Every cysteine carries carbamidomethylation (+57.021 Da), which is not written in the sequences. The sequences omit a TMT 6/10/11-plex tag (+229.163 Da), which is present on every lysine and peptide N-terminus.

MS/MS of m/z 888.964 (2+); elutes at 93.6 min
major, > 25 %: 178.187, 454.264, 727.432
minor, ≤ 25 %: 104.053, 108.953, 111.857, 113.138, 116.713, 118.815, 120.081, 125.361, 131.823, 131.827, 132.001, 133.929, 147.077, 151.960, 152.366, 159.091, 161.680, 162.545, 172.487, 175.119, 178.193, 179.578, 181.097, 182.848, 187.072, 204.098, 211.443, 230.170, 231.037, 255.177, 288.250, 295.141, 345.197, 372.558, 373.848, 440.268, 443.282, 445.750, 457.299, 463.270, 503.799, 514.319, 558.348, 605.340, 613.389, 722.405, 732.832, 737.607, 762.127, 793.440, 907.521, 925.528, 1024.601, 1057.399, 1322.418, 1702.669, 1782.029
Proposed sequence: VNAVNPTVVMTSMGQ (99%)
Mods: only the fixed ones; Bond coverage: 8 of 14; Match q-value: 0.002; Measured neutral mass: 1775.913 Da; Residues whose order the peaks leave open: V1-N2, P6-T7, V9-M13
Assignments: 147.077 -> y1+; 204.098 -> y2+; 443.282 -> b2+; 514.319 -> b3+; 613.389 -> b4+; 727.432 -> b5+; 925.528 -> b7+; 1024.601 -> b8+; 187.072 -> y2-NH3+; 907.521 -> b7-H2O+; 104.053 -> Imm-M; 230.170 -> whole tag

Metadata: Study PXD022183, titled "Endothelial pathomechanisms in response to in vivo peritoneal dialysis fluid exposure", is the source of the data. Sampled organism(s): Homo sapiens. Digestion protease: trypsin. Instrument: Q Exactive, HCD.